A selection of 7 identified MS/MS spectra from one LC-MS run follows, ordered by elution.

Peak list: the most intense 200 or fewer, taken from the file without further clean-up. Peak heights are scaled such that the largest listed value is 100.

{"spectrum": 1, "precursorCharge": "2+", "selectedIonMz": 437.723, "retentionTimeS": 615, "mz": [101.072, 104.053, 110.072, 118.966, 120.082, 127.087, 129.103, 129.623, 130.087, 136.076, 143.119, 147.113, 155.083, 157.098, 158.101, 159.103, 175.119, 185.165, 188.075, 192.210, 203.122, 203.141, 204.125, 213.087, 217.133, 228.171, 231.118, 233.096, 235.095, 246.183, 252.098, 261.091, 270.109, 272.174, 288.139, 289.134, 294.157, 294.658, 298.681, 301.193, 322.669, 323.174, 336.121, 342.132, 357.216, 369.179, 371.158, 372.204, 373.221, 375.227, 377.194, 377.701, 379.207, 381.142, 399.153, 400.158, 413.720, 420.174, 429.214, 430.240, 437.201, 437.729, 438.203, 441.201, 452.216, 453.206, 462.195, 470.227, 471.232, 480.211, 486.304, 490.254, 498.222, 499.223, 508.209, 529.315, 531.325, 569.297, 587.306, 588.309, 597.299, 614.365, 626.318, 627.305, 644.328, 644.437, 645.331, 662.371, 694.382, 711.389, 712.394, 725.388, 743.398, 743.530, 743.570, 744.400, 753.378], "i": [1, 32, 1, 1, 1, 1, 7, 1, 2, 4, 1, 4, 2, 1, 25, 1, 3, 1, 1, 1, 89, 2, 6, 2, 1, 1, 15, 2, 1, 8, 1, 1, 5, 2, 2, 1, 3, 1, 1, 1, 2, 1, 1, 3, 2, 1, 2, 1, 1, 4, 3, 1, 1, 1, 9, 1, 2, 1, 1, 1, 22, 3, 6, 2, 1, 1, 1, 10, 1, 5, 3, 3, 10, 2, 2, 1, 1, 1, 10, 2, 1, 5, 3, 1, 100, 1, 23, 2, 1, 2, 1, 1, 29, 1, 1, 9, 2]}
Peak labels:
147.11 y1
246.18 y2
375.23 y3
490.25 y4
587.31 y5
294.16 y5^2
644.33 y6
322.67 y6^2
743.40 y7
372.20 y7^2
231.12 b2
288.14 b3
129.10 y1-H2O
130.09 y1-NH3
228.17 y2-H2O
357.22 y3-H2O
569.30 y5-H2O
626.32 y6-H2O
627.31 y6-NH3
725.39 y7-H2O
203.12 a2
429.21 precursor-NH3^2
127.09 internal GP-CO
155.08 internal GP
157.10 internal VG
213.09 internal PD
270.11 internal GPD
342.13 internal PDE
369.18 internal VGPD
399.15 internal GPDE
441.20 internal PDEV
104.05 immonium M
204.13 a2 iso1
294.66 y5^2 iso1
400.16 internal GPDE iso1
588.31 y5 iso1
645.33 y6 iso1
744.40 y7 iso1
Peptide: MVGPDEVK
P(correct): 99%
Source protein: CO-methylating acetyl-CoA synthase (DEACI_1304, A0A8S0WGF2)
Organism: Acididesulfobacillus acetoxydans
Order taken from the database: none

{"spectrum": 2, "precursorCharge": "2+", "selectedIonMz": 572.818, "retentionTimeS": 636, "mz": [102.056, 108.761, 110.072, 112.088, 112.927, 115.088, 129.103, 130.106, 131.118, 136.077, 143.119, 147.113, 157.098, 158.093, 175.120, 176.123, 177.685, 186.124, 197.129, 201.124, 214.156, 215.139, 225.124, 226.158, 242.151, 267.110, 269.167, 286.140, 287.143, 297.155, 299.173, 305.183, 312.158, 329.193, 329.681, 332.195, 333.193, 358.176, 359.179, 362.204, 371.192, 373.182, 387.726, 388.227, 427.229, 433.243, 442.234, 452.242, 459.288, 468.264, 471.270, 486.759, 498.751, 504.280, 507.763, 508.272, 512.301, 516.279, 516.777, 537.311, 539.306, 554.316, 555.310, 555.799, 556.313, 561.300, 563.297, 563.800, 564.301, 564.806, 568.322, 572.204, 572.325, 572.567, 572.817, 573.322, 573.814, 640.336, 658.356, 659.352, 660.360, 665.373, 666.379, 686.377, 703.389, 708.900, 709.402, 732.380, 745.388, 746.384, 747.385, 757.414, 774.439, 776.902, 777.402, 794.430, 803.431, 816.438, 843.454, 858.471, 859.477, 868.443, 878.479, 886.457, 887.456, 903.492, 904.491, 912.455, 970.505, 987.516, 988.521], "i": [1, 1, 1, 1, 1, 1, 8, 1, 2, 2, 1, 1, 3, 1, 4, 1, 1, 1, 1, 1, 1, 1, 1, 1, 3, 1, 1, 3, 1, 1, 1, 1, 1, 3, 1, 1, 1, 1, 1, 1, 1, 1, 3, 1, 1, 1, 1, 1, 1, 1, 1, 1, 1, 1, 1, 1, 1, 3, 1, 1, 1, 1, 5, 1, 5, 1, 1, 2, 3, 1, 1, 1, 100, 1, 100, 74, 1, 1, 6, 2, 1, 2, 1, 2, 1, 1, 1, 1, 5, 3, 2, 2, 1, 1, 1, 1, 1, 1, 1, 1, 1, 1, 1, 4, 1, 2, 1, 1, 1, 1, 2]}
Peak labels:
175.12 y1
329.19 y3
703.39 y6
774.44 y7
387.73 y7^2
903.49 y8
452.24 y8^2
516.28 y9^2
242.15 b2
371.19 b3
442.23 b4
816.44 b7
970.51 b9
158.09 y1-NH3
468.26 y4-NH3
539.31 y5-NH3
686.38 y6-NH3
757.41 y7-NH3
886.46 y8-NH3
507.76 y9-NH3^2
225.12 b2-NH3
214.16 a2
563.80 precursor-H2O^2
564.30 precursor-NH3^2
572.82 precursor^2
102.06 immonium E
112.09 immonium R-NH3
176.12 y1 iso1
388.23 y7^2 iso1
516.78 y9^2 iso1
564.81 precursor-NH3^2 iso1
573.32 precursor^2 iso1
887.46 y8-NH3 iso1
904.49 y8 iso1
Peptide: LQEAFARPGR
P(correct): 99%
Source protein: Tryptophan synthase alpha chain (trpA, A0A8S0WGP0)
Organism: Acididesulfobacillus acetoxydans
Order taken from the database: F5-R7, P8-G9

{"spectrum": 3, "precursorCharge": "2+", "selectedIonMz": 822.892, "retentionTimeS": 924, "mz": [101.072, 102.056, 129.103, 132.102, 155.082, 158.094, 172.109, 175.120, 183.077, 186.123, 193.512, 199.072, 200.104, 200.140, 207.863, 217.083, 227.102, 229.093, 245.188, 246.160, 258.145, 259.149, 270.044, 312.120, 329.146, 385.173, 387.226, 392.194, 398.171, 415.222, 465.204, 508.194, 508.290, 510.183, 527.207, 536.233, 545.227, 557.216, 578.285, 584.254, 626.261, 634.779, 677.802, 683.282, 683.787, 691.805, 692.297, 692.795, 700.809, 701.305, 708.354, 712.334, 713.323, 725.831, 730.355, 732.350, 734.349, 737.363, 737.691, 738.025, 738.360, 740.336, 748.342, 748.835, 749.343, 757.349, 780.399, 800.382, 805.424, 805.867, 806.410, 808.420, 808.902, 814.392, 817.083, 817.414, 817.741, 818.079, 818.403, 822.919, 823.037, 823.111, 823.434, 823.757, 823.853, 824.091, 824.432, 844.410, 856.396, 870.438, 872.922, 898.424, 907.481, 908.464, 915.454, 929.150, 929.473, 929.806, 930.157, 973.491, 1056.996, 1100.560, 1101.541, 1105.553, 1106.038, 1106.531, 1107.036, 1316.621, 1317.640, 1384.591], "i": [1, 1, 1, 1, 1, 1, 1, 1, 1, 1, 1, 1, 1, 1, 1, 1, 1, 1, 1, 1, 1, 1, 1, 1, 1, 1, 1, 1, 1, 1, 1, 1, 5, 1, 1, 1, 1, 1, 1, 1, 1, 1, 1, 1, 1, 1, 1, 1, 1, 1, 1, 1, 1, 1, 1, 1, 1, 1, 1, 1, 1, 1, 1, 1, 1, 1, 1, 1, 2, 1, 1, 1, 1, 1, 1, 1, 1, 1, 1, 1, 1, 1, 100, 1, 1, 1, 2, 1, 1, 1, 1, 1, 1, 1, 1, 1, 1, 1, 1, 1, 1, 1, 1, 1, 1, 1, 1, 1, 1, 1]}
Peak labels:
132.10 y1
245.19 y2
818.40 y7
915.45 y8
1100.56 y10
1316.62 y12
200.10 b2
329.15 b3
545.23 b5
730.36 b7
700.81 b13^2
757.35 b14^2
800.38 y7-H2O
898.42 y8-NH3
183.08 b2-NH3
312.12 b3-NH3
398.17 b4-H2O
527.21 b5-H2O
712.33 b7-H2O
713.32 b7-NH3
634.78 b12-H2O^2
691.81 b13-H2O^2
692.30 b13-NH3^2
748.34 b14-H2O^2
748.84 b14-NH3^2
101.07 a1
172.11 a2
814.39 precursor-NH3^2
102.06 immonium E
692.80 b13-NH3^2 iso1
701.31 b13^2 iso1
749.34 b14-NH3^2 iso1
Peptide: QAESEGKPESENNLI
P(correct): 99%
Source protein: DNA repair protein RecN (DEACI_2525, A0A8S0XY97)
Organism: Acididesulfobacillus acetoxydans
Order taken from the database: Q1-A2, S4-E5, G6-K7, E9-N13

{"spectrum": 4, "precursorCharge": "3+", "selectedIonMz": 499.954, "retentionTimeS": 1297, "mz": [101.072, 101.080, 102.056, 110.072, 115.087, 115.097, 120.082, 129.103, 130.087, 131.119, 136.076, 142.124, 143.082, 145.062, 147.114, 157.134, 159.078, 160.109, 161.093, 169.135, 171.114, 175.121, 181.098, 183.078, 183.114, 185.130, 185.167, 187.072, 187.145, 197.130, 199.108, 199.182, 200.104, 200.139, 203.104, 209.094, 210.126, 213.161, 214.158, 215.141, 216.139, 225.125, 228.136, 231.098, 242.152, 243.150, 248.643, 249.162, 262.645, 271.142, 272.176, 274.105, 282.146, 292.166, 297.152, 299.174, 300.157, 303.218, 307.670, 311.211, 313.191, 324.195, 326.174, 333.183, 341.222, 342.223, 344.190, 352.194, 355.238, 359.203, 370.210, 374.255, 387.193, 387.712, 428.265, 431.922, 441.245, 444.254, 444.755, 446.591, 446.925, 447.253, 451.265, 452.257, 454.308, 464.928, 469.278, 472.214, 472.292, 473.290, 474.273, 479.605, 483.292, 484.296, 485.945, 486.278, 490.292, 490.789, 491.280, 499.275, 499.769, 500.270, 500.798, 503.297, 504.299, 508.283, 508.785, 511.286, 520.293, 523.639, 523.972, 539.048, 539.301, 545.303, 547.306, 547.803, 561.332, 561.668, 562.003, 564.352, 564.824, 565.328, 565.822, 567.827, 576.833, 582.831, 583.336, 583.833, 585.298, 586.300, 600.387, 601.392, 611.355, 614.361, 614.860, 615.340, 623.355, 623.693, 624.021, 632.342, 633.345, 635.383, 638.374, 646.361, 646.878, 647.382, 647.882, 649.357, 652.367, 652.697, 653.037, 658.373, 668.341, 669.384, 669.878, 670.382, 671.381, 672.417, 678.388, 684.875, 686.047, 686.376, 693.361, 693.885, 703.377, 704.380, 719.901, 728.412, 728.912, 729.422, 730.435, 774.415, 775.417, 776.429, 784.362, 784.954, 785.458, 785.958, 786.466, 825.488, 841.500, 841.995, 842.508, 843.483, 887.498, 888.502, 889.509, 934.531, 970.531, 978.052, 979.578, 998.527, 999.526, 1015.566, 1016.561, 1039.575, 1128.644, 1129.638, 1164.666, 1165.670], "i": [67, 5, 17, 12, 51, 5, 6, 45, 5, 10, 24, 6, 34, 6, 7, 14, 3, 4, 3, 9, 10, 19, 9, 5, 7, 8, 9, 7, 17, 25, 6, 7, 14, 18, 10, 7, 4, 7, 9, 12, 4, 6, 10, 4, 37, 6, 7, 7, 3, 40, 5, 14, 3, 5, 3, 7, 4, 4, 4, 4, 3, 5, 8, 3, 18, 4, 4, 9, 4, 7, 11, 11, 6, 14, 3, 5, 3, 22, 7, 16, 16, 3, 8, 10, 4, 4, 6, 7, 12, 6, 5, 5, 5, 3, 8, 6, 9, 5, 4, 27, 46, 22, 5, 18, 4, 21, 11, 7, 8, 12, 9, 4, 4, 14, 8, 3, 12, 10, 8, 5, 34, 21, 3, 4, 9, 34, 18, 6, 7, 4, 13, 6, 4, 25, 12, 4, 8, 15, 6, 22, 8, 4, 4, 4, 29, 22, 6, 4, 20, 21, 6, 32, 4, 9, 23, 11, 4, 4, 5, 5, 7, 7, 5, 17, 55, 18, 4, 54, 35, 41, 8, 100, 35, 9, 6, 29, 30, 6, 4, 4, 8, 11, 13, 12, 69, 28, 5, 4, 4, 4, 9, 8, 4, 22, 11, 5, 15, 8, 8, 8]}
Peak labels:
175.12 y1
303.22 y2
374.26 y3
503.30 y4
632.34 y5
703.38 y6
352.19 y6^2
774.42 y7
387.71 y7^2
887.50 y8
444.25 y8^2
1015.57 y9
508.28 y9^2
1128.64 y10
564.82 y10^2
614.36 y11^2
678.39 y12^2
143.08 b2
271.14 b3
370.21 b4
483.29 b5
611.36 b6
307.67 y5-H2O^2
998.53 y9-NH3
669.38 y12-H2O^2
669.88 y12-NH3^2
115.09 a2
243.15 a3
299.17 internal AQV
313.19 internal QIA
341.22 internal QVL
355.24 internal LQI
454.31 internal VLQI
469.28 internal QVLQ
101.07 immonium Q
102.06 immonium E
342.22 internal QVL iso1
444.76 y8^2 iso1
484.30 b5 iso1
504.30 y4 iso1
508.79 y9^2 iso1
565.33 y10^2 iso1
614.86 y11^2 iso1
633.35 y5 iso1
670.38 y12-NH3^2 iso1
704.38 y6 iso1
775.42 y7 iso1
888.50 y8 iso1
889.51 y8 iso2
999.53 y9-NH3 iso1
1016.56 y9 iso1
1129.64 y10 iso1
Peptide: AAQVLQIAAEEAKR
P(correct): 99%
Source protein: 3-sulfolactaldehyde dehydrogenase (DEACI_1737, A0A8S0W4R4)
Organism: Acididesulfobacillus acetoxydans
Order taken from the database: none

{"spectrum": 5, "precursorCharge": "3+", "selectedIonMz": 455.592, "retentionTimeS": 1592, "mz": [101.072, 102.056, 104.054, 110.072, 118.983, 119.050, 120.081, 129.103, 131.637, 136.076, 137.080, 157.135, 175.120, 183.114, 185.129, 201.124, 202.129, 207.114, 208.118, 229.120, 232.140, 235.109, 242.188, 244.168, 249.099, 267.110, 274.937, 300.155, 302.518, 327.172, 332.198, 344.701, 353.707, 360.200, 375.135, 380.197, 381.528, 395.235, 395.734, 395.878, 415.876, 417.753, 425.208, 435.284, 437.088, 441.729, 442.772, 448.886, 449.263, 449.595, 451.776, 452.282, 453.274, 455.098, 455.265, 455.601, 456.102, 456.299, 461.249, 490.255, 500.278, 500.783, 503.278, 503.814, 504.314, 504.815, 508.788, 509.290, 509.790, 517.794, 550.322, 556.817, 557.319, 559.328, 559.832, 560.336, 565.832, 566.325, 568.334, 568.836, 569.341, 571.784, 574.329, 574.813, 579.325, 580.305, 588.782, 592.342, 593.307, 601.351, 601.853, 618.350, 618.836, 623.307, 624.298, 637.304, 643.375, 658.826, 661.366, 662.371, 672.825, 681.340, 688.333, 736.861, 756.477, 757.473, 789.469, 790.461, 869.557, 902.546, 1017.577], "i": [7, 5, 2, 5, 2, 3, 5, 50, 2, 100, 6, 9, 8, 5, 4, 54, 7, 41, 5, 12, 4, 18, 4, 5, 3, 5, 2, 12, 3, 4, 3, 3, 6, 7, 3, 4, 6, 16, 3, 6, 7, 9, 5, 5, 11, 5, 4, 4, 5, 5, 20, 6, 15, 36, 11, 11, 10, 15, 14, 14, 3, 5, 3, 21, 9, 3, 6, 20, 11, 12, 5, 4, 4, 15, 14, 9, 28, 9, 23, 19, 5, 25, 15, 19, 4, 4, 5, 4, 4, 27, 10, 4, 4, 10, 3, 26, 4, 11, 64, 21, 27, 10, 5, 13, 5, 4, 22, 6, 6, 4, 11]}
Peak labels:
175.12 y1
232.14 y2
360.20 y3
461.25 y4
574.33 y5
661.37 y6
789.47 y7
395.24 y7^2
902.55 y8
451.78 y8^2
1017.58 y9
509.29 y9^2
565.83 y10^2
601.35 y11^2
235.11 b2
442.77 y8-H2O^2
592.34 y11-H2O^2
207.11 a2
157.14 internal AI-CO
183.11 internal SL-H2O
185.13 internal AI
201.12 internal SL
229.12 internal ID
242.19 internal LK
300.16 internal AID
101.07 immonium Q
136.08 immonium Y
137.08 immonium Y iso1
202.13 internal SL iso1
208.12 a2 iso1
395.73 y7^2 iso1
452.28 y8^2 iso1
509.79 y9^2 iso1
601.85 y11^2 iso1
662.37 y6 iso1
Peptide: YAIDLKSLTQGR
P(correct): 99%
Source protein: Elongation factor G (DEACI_2069, A0A8S0VWZ4)
Organism: Acididesulfobacillus acetoxydans
Order taken from the database: none

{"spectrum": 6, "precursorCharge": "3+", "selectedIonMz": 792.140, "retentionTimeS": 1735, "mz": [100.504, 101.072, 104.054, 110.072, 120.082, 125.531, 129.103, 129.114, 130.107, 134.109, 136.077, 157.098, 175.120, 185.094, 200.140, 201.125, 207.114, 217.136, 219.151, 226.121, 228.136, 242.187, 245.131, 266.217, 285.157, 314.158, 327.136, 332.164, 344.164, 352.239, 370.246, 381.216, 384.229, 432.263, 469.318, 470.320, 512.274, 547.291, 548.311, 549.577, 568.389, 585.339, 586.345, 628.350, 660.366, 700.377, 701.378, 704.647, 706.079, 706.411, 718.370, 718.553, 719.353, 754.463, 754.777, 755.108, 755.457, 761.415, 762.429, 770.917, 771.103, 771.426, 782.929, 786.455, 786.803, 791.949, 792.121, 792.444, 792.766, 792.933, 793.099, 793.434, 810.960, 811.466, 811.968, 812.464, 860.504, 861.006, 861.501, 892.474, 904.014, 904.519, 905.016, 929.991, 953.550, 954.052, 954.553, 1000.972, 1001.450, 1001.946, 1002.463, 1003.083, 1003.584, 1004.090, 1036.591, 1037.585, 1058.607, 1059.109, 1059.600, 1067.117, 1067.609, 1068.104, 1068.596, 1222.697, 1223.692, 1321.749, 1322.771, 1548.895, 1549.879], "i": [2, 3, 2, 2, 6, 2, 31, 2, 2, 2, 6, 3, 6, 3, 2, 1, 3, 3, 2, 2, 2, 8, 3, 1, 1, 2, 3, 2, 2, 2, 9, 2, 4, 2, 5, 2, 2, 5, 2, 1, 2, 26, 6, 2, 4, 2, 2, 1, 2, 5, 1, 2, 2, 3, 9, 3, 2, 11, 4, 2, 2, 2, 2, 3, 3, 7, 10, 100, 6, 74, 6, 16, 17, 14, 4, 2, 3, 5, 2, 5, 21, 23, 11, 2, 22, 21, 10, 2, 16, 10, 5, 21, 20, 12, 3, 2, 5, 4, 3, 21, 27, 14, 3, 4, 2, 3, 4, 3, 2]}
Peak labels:
175.12 y1
585.34 y5
700.38 y6
762.43 y14^2
810.96 y15^2
860.50 y16^2
904.01 y17^2
953.55 y18^2
1003.08 y19^2
1067.12 y20^2
242.19 b2
370.25 b3
469.32 b4
568.39 b5
1058.61 y20-NH3^2
352.24 b3-H2O
786.46 precursor-NH3^3
200.14 internal QV-CO
228.14 internal QV
101.07 immonium Q
129.11 immonium R
470.32 b4 iso1
586.35 y5 iso1
701.38 y6 iso1
811.47 y15^2 iso1
811.97 y15^2 iso2
812.46 y15^2 iso3
861.01 y16^2 iso1
861.50 y16^2 iso2
904.52 y17^2 iso1
905.02 y17^2 iso2
954.05 y18^2 iso1
954.55 y18^2 iso2
1003.58 y19^2 iso1
1004.09 y19^2 iso2
1059.11 y20-NH3^2 iso1
1067.61 y20^2 iso1
1068.10 y20^2 iso2
Peptide: LKQVVSVPVIVAGRLDDPELAR
P(correct): 90%
Source protein: NADH oxidase (DEACI_0915, A0A8S0VW01)
Organism: Acididesulfobacillus acetoxydans
Order taken from the database: L1-K2, V9-D16, P18-A21

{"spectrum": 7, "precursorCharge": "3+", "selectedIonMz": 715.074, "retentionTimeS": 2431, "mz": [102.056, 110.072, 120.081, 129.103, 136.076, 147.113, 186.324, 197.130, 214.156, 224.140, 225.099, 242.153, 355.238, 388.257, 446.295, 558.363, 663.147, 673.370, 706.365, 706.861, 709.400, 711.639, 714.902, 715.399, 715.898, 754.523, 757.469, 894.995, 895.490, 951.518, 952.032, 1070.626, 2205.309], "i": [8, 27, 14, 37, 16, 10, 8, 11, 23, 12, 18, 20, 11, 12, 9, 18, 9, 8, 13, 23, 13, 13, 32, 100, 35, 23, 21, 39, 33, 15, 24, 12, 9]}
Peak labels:
147.11 y1
388.26 y4
558.36 y6
757.47 y8
1070.63 y11
895.00 y18^2
951.52 y19^2
242.15 b2
355.24 b3
129.10 y1-H2O
224.14 b2-H2O
214.16 a2
709.40 precursor-NH3^3
102.06 immonium E
136.08 immonium Y
895.49 y18^2 iso1
Peptide: QILPAGMKYAAELAQGIGAIK
P(correct): 90%
Source protein: Glutamate-ammonia ligase (DEACI_1898, A0A8S0WND1)
Organism: Acididesulfobacillus acetoxydans
Order taken from the database: Q1-I2, P4-A10, A11-L13, A14-Q15, G16-I17, G18-I20

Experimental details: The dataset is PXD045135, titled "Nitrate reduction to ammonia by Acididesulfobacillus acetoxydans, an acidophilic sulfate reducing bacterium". The sample originates from Acididesulfobacillus acetoxydans. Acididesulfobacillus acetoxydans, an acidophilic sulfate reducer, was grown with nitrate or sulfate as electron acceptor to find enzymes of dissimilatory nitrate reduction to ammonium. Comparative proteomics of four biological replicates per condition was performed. The sample: strain: DSM 29876; material: cells; medium: anoxic basal medium with glycerol and yeast extract; time: mid-exponential phase; treatment: sulfate as electron acceptor (20 mM sulfate). Proteins were digested with trypsin. Recorded with HCD fragmentation (instrument: Orbitrap Exploris 480).